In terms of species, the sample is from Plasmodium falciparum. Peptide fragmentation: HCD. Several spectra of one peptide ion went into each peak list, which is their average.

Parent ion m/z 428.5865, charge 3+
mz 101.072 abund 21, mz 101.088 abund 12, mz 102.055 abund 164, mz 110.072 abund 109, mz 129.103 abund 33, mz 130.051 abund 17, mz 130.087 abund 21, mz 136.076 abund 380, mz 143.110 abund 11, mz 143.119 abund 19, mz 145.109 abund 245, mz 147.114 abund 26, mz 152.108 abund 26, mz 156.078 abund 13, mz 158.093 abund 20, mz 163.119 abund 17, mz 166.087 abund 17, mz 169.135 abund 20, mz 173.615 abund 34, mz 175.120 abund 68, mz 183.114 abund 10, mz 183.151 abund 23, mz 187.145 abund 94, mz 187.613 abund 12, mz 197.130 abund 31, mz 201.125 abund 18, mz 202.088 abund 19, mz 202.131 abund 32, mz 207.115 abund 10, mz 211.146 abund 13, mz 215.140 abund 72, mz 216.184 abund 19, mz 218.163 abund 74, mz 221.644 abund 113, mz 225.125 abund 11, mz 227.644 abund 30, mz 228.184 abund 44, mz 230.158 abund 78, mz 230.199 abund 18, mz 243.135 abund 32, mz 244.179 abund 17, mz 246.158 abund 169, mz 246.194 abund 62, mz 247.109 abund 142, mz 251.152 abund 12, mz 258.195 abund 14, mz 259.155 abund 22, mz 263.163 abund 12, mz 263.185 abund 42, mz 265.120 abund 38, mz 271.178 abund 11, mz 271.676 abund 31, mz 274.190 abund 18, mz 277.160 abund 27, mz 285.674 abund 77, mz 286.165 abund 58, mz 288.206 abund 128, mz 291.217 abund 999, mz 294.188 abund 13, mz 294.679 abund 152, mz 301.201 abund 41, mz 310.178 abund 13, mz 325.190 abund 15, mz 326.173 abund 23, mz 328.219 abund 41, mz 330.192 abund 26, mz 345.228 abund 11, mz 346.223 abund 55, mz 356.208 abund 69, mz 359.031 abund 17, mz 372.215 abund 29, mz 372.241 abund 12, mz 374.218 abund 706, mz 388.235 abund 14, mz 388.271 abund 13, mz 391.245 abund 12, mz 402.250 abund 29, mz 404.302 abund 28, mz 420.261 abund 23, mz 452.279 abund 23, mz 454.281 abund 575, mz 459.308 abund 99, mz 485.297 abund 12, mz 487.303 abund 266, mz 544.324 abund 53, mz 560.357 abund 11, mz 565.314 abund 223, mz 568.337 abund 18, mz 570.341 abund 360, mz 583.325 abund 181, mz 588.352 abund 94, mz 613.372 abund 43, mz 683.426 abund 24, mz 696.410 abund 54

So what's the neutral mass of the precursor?
1282.738 Da; that is (m/z − 1.00728) times 3.

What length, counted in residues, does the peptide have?
8 residues in total.

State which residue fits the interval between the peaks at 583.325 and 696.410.
The spacing of 113.085 matches leucine or isoleucine (L/I), whose residue mass is 113.084.

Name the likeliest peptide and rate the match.
[iTRAQ4plex]-TQITIEYK[iTRAQ4plex]
Confidence in the match: 0.99

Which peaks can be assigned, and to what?
291.217 [y1], 374.218 [b2], 454.281 [y2], 136.076 [imm(Y)], 570.341 [b4-H2O], 487.303 [b3], 145.109 [intact tag], 565.314 [y3-H2O], 583.325 [y3], 246.158 [b1], 102.055 [imm(E)], 459.308 [a3], 588.352 [b4], 187.145 [internal IT-CO], 218.163 [a1], 215.140 [internal IT], 356.208 [b2-H2O], 346.223 [a2], 696.410 [y4], 243.135 [internal IE], 197.130 [internal IT-H2O], 227.644 [y2++], 683.426 [b5-H2O], 101.072 [imm(Q)], 274.190 [y1-NH3], 560.357 [a4], 225.125 [internal IE-H2O]

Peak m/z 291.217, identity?
Ion y1 is the peak at m/z 291.217: the last residue (K), charge 1+.

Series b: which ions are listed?
b1, b2, b3 and b4.